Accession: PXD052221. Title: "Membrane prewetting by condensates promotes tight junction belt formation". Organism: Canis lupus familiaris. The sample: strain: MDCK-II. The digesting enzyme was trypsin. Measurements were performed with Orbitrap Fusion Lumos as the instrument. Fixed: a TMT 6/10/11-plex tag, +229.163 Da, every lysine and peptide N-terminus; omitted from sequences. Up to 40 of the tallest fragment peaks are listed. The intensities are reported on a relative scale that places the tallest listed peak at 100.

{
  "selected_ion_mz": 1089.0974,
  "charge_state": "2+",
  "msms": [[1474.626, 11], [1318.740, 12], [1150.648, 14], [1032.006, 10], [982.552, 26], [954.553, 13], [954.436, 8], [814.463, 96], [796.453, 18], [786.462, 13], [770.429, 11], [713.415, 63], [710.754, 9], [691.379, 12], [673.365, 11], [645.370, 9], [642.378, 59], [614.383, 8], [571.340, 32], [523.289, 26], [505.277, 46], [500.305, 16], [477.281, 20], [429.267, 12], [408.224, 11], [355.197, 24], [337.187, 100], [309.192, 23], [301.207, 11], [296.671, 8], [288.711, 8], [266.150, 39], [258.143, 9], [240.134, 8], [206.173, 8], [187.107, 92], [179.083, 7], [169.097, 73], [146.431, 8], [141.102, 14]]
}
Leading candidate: AQAAAATPAPAPAPAPAPAPAPA
Est. probability: 0.99
Precursor error: -1.9 ppm
Intensity explained: 81%
Cleavages seen: 15 of 22
Order taken from the database: P8-A9, P10-A11, P12-A13, P14-A15, P16-A17, P18-A19, P22-A23
Peak annotations:
  337.187 y4-H2O
  814.463 b7
  187.107 y2
  169.097 y2-H2O
  713.415 b6
  642.378 b5
  505.277 int(PAPAPA)
  266.150 int(PAP)
  571.340 b4
  523.289 y6
  982.552 b9
  355.197 y4
  796.453 b7-H2O
  500.305 b3
  1150.648 b11
  954.553 a9
  1318.740 b13
  429.267 b2
  691.379 y8
  301.207 b1
  258.143 y3
  614.383 a5
  240.134 y3-H2O